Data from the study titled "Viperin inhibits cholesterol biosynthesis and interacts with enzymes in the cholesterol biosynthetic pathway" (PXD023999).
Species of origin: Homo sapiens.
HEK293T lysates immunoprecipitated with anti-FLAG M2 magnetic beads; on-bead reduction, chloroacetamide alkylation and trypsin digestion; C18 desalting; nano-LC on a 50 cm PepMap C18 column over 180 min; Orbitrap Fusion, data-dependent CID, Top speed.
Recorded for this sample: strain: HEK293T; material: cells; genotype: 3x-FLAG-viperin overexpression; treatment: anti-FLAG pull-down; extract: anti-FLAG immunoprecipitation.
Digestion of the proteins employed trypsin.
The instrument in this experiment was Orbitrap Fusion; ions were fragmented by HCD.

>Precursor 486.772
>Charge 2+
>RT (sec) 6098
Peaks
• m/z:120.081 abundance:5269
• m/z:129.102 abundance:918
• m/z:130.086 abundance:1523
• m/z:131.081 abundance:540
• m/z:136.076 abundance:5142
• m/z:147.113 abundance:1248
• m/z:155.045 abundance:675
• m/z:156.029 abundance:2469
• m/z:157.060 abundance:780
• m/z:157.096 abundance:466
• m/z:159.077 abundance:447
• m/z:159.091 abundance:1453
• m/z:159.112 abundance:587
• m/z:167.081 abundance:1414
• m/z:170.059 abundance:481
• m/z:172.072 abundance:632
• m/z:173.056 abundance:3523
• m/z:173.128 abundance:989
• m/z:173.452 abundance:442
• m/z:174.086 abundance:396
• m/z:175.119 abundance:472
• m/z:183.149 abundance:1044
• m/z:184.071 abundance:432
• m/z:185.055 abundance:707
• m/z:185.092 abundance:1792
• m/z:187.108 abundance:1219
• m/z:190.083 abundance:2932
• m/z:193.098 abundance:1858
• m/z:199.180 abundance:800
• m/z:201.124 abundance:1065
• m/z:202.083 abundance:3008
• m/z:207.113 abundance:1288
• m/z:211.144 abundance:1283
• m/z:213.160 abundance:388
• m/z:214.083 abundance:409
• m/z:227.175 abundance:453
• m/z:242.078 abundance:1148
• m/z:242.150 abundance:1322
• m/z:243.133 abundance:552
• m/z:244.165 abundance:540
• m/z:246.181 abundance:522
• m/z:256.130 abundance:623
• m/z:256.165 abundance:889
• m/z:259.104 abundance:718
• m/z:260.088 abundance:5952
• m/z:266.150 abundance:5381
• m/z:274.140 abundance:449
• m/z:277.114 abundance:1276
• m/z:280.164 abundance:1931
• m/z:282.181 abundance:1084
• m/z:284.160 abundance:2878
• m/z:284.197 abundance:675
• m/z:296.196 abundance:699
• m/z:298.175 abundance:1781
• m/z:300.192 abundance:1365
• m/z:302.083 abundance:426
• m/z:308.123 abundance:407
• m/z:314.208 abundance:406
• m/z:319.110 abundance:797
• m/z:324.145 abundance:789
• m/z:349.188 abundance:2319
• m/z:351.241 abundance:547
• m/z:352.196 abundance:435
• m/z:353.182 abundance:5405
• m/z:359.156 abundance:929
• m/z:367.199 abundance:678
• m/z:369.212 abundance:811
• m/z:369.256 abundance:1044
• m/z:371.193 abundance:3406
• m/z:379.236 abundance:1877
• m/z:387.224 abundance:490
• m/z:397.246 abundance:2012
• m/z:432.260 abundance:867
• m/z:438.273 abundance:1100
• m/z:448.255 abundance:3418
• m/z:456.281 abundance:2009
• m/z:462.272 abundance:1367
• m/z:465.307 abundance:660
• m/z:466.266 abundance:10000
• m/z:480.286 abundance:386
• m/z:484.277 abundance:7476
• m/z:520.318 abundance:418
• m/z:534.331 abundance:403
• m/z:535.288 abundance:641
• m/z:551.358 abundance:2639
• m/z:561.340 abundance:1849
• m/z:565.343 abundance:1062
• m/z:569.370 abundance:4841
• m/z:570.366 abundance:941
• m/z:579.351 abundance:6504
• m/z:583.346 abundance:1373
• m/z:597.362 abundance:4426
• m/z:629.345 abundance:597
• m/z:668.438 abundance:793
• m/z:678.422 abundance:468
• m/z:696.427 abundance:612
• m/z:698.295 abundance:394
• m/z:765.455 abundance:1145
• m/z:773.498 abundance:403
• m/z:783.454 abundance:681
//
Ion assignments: 190.083 [y2 +NG]; 277.114 [y3 +S]; 211.144 [b2 +LP]; 298.175 [b3 +S]; 397.246 [b4 +V]; 484.277 [b5 +S]; 597.362 [b6 +I]; 696.427 [b7 +V]; 783.454 [b8 +S]; 172.072 [y2-H2O]; 173.056 [y2-NH3]; 259.104 [y3-H2O]; 260.088 [y3-NH3]; 359.156 [y4-NH3]; 280.164 [b3-H2O]; 379.236 [b4-H2O]; 466.266 [b5-H2O]; 579.351 [b6-H2O]; 678.422 [b7-H2O]; 765.455 [b8-H2O]; 183.149 [a2]; 456.281 [a5]; 668.438 [a7]; 256.130 [internal-SVS-H2O]; 266.150 [internal-PSV-H2O]; 274.140 [internal-SVS]; 282.181 [internal-VSI-H2O]; 284.160 [internal-PSV]; 300.192 [internal-VSI]; 371.193 [internal-PSVS]; 387.224 [internal-SVSI]; 583.346 [internal-PSVSIV]
Best match: LPSVSIVSNG (0.98)
Modifications: none
Chemical formula: C42H73N11O15
Calculated mass: 971.5288 Da
Bonds covered: 7 of 9
Specificity: one end was not made by the enzyme